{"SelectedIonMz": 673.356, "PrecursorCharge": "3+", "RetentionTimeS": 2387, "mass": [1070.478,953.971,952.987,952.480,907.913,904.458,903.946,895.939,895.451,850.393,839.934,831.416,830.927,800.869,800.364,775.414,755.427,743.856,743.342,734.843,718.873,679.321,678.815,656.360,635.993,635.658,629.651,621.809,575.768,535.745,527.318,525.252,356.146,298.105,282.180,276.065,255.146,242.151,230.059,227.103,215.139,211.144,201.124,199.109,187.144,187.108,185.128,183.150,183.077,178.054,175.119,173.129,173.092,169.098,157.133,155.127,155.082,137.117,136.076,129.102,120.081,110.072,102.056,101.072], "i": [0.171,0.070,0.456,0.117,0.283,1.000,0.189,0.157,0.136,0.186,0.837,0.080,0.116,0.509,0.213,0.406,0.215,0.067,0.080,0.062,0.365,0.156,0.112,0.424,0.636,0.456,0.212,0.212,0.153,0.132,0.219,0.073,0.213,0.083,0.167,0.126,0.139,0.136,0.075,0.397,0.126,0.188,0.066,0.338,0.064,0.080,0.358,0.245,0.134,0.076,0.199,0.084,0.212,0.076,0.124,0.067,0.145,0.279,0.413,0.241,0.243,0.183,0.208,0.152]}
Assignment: LPEELGR(+10)DQNTVETLQR(+10), probability 0.99
Explained intensity: 49%; Cleavages seen: 9 of 16; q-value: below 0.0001; Protein: Spectrin beta chain, non-erythrocytic 1 (SPTBN1, Q01082); Measured neutral mass: 2017.046 Da; Order not shown by the fragments: G6-T11, T14-Q16
Interpreted peaks: 185.13 -> y1, 527.32 -> y4, 656.36 -> y5, 755.43 -> y6, 718.87 -> y12^2+, 775.41 -> y13^2+, 839.93 -> y14^2+, 904.46 -> y15^2+, 952.99 -> y16^2+, 635.66 -> y16^3+, 211.14 -> b2, 830.93 -> y14-H2O^2+, 831.42 -> y14-NH3^2+, 895.45 -> y15-H2O^2+, 895.94 -> y15-NH3^2+, 183.15 -> a2, 356.15 -> internal PEE, 101.07 -> imm. Q, 102.06 -> imm. E, 635.99 -> y16^3+ isotope

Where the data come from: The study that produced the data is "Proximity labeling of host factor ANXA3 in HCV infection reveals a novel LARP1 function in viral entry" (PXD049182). Sample details: organism: Homo sapiens; hepatitis C virus; strain: Huh7.5; material: cell lysate streptavidin pull-down; extract: biotinylated proteins, streptavidin enrichment, in-gel trypsin digest. The protease used was trypsin. Instrument: Q Exactive; fragmentation: HCD.